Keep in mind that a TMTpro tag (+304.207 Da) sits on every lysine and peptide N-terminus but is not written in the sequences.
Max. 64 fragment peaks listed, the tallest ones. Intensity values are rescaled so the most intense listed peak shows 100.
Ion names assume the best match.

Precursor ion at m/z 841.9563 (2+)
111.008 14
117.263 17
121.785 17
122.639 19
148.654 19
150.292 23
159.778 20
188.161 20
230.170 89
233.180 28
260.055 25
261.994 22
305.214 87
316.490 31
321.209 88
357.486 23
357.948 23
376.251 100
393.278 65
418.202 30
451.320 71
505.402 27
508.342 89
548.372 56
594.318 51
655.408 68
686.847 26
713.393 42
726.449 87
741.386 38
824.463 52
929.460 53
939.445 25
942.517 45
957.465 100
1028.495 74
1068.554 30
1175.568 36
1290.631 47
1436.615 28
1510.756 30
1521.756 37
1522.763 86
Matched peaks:
957.465: b(5)
376.251: b(1)
508.342: y(2)
726.449: y(4)
305.214: intact tag
1028.495: b(6)
451.320: y(1)
655.408: y(3)
594.318: b(2)
1290.631: y(8)-NH3
942.517: y(6)
713.393: a(3)
741.386: b(3)
1175.568: b(7)
939.445: b(5)-H2O
Matches: {"AW(diox)FSEAFGK": "90%"}
Molecular formula: C67[13C]14H117N13[15N]4O21
Precursor error: +1.2 ppm
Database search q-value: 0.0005
Protein match: Apolipoprotein C-I (Apoc1, P34928)
Position in protein: 70-78
Species: Mus musculus
Neutral mass: 1681.898 Da

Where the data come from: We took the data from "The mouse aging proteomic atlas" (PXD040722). Material from Mus musculus was analysed. Conditions of this sample: strain: C57BL/6J; genotype: wild type; mixed in run: ages 6, 15, 24 and 30 months. The proteins were cleaved with trypsin. Data acquired on Orbitrap Fusion Lumos.